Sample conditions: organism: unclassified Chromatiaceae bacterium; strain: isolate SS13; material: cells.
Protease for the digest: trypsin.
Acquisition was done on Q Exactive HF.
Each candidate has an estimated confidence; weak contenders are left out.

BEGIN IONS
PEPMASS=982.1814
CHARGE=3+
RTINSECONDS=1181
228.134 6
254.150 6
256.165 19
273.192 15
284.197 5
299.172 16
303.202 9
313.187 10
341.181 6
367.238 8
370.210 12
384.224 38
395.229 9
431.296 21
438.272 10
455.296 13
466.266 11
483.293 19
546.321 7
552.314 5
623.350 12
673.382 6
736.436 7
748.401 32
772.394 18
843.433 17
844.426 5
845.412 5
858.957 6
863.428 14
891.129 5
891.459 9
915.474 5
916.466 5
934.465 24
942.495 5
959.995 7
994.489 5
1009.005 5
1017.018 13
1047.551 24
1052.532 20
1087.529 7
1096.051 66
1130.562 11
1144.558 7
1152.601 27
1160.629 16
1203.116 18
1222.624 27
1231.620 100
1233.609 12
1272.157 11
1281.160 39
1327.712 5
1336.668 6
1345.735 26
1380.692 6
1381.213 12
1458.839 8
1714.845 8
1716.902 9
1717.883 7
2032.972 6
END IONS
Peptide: AIAQVGTISANSDEEIGKIIADAMDKVGK
Conf.: very strong, 99%
Elemental formula: C125H214N34O45S
Explained intensity: 76%
Cleavages seen: 22 of 28
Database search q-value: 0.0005
Order not shown by the fragments: A1-I2, G17-K18, A23-M24, V27-K29
Assignments: 1231.620: y_24(2+) | 1096.051: y_21(2+) | 1281.160: y_25(2+) | 384.224: b_4 | 748.401: y_7 | 1152.601: y_22(2+) | 1222.624: y_24-H2O(2+) | 1345.735: y_13 | 1047.551: y_10 | 934.465: y_9 | 431.296: y_4 | 1052.532: y_20(2+) | 483.293: b_5 | 256.165: b_3 | 1203.116: y_23(2+) | 299.172: internal AQV | 1160.629: y_11 | 863.428: y_8 | 1017.018: y_19(2+) | 455.296: a_5 | 623.350: b_7-H2O | 1272.157: y_25-H2O(2+) | 466.266: b_5-NH3 | 313.187: internal IAQ | 1716.902: y_16 | 303.202: y_3 | 1458.839: y_14 | 736.436: b_8-H2O | 959.995: y_18(2+) | 1087.529: y_21-NH3(2+) | 546.321: y_5 | 1336.668: y_26-NH3(2+) | 228.134: internal QV | 858.957: y_16(2+) | 1380.692: y_27(2+) | 673.382: y_13(2+) | 916.466: y_17(2+) | 845.412: y_8-H2O